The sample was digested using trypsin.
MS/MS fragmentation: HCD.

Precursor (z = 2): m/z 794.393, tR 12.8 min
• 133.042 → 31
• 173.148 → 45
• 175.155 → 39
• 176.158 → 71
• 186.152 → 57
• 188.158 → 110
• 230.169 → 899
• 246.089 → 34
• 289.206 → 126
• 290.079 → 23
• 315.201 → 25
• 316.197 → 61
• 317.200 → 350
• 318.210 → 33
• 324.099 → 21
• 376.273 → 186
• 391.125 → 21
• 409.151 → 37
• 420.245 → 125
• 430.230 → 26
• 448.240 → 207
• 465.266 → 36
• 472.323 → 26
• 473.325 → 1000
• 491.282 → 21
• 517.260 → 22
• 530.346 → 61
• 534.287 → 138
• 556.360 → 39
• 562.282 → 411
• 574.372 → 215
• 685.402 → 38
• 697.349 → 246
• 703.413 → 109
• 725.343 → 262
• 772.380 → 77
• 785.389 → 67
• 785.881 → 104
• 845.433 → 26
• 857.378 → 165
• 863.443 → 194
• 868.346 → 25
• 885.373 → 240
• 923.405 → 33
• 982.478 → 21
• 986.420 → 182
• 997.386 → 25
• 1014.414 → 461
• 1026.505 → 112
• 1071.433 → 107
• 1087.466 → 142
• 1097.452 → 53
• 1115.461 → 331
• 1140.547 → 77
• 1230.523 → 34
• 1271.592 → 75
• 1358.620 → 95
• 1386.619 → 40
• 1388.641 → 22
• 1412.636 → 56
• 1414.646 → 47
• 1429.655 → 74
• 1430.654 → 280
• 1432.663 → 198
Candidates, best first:
* (+229.16)-SMNYC(+57.02)ETPK(+229.16) (firm)
Modifications: a TMT 6/10/11-plex tag on the N-terminus, carbamidomethylation on C5 and a TMT 6/10/11-plex tag on K9 | Backbone bonds with an ion: 8 of 8 | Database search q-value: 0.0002 | Neutral mass: 1586.771 Da | Stretches of unproven order: none
Marked peaks: {"473.33": "y2", "230.17": "whole tag", "1014.41": "b6", "562.28": "b3", "317.20": "b1", "1115.46": "b7", "725.34": "b4", "697.35": "a4", "885.37": "b5", "574.37": "y3", "448.24": "b2", "863.44": "y5", "376.27": "y1", "986.42": "a6", "857.38": "a5", "1087.47": "a7", "534.29": "a3", "289.21": "a1", "420.25": "a2", "1026.51": "y6", "703.41": "y4", "785.88": "parent-NH3^2", "1140.55": "y7", "1271.59": "y8", "785.39": "parent-H2O^2", "1097.45": "b7-H2O", "556.36": "y3-H2O", "685.40": "y4-H2O", "409.15": "MNY internal", "246.09": "MN internal", "133.04": "imm. C(cam)", "430.23": "b2-H2O", "845.43": "y5-H2O", "868.35": "b5-NH3", "997.39": "b6-NH3", "290.08": "C(+57.02)E internal", "391.13": "C(+57.02)ET internal", "324.10": "YC(+57.02) internal"}